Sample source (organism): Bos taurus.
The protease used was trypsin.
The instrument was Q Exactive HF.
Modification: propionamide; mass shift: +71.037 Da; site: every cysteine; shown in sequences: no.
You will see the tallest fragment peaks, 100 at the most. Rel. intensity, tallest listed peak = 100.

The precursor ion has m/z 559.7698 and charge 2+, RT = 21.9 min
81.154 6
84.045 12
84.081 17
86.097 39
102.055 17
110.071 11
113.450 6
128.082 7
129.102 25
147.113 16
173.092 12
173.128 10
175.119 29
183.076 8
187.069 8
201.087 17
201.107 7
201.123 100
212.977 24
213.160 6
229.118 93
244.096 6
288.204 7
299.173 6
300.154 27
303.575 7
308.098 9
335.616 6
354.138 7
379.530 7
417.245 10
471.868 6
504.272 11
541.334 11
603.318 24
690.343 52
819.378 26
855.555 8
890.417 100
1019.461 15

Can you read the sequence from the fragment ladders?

Since the precursor at m/z 559.7698 has charge 2+, its neutral mass is 1117.525 Da.

y fragments, read from the C-terminus, starting with one water and one proton (19.018):
y1 175.119: +156.101 = R
y3 417.245: +242.126 = a gap, perhaps E + L/I, or K + N
y ion 603.318: +186.073 = a gap, perhaps W, or A + D, or E + G
y ion 690.343: +87.025 = S
y ion 819.378: +129.035 = E
y ion 890.417: +71.039 = A
y ion 1019.461: +129.044 = E
Last y ion to MH+: 99.07 = V

b-ion ladder, read starting at the N-terminus, from a single proton (1.007):
b2 229.118: +228.111 = a gap, perhaps D + L/I, or E + V, or M + P
b3 300.154: +71.036 = A

What the steps support is VEAES(186.073 Da)(242.126 Da)R; they leave the rest open.

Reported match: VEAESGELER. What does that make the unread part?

GE weighs 186.064, for the gap of 186.073.
LE weighs 242.127, for the gap of 242.126.
Calculated mass 1117.525 Da; observed 1117.525 Da.

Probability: 99%
Fragment annotation: immonium E-H2O 84.045 | immonium L/I 86.097 | immonium E 102.055 | int(EA-CO) 173.092 | y1 175.119 | int(EA-H2O) 183.076 | int(GE) 187.069 | int(EA) 201.087 | a2 201.123 | b2 229.118 | b3 300.154 | y3 417.245 | y5 603.318 | y6 690.343 | y7 819.378 | y8 890.417 | y9 1019.461